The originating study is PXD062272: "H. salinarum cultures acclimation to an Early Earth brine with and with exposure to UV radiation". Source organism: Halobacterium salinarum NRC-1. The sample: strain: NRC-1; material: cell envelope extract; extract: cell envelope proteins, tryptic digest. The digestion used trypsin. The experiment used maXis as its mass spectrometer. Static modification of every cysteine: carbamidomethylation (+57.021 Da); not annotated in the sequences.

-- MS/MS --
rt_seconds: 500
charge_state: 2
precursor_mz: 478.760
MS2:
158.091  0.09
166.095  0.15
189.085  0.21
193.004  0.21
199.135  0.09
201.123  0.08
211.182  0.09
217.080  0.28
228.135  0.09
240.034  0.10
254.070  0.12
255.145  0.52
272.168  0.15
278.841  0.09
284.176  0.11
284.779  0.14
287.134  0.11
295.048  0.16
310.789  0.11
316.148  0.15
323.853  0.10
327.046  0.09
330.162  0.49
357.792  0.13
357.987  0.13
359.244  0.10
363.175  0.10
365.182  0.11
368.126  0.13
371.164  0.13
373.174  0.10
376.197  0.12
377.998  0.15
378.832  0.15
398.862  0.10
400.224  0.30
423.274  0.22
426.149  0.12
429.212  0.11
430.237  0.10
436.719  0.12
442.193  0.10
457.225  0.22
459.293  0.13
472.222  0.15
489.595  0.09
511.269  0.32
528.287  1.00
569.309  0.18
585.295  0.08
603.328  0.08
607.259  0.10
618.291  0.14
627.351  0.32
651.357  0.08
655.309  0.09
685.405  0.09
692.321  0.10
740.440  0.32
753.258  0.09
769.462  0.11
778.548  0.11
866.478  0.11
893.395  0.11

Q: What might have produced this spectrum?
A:
1. TDLVQGAPR | 99%

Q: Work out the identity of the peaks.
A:
272.168	y2 +PR
400.224	y4 +GA
528.287	y5 +Q
627.351	y6 +V
740.440	y7 +L
217.080	b2 +TD
330.162	b3 +L
158.091	y1-NH3
255.145	y2-NH3
511.269	y5-NH3
189.085	a2

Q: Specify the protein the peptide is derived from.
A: DoxX domain protein (VNG_2413H, Q9HMS1), residues 158 to 166.